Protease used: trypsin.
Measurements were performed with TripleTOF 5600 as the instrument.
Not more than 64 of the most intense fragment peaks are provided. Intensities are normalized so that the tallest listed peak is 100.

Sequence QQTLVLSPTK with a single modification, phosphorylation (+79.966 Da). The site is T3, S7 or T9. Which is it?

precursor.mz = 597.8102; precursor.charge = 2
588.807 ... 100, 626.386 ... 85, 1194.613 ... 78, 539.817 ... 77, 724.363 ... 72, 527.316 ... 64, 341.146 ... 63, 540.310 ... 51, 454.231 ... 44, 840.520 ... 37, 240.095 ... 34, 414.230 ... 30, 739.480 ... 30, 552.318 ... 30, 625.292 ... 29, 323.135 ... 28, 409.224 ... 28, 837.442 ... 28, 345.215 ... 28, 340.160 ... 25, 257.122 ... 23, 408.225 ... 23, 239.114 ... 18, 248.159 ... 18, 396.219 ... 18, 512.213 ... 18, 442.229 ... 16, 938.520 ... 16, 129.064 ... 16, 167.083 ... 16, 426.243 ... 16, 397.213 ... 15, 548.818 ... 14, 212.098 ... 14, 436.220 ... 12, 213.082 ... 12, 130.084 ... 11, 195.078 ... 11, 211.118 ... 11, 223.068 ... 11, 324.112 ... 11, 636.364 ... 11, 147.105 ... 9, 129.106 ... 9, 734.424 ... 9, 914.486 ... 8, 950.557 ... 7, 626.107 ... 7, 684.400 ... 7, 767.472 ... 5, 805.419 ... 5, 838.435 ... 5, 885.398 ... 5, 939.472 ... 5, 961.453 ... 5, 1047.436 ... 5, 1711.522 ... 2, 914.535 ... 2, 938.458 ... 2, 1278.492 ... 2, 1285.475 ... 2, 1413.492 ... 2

The site that agrees with y2 at 248.159 and y3 at 345.215 is S7 and not T9. Checked against y5 at 625.292, y6 at 724.363 and y7 at 837.442: S7 fits, no fit for T3. The modification sits at S7, so the peptide is QQTLVLS(ph)PTK.

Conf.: very strong, 99%
Labelled peaks:
248.159	y2
345.215	y3
512.213	y4
625.292	y5
724.363	y6
837.442	y7
257.122	b2
130.084	y1-NH3
414.230	y4-H3PO4
527.316	y5-H3PO4
626.386	y6-H3PO4
739.480	y7-H3PO4
840.520	y8-H3PO4
239.114	b2-H2O
240.095	b2-NH3
340.160	b3-H2O
341.146	b3-NH3
454.231	b4-NH3
552.318	b5-H2O
548.818	precursor-H3PO4++
588.807	precursor-H2O++
1194.613	precursor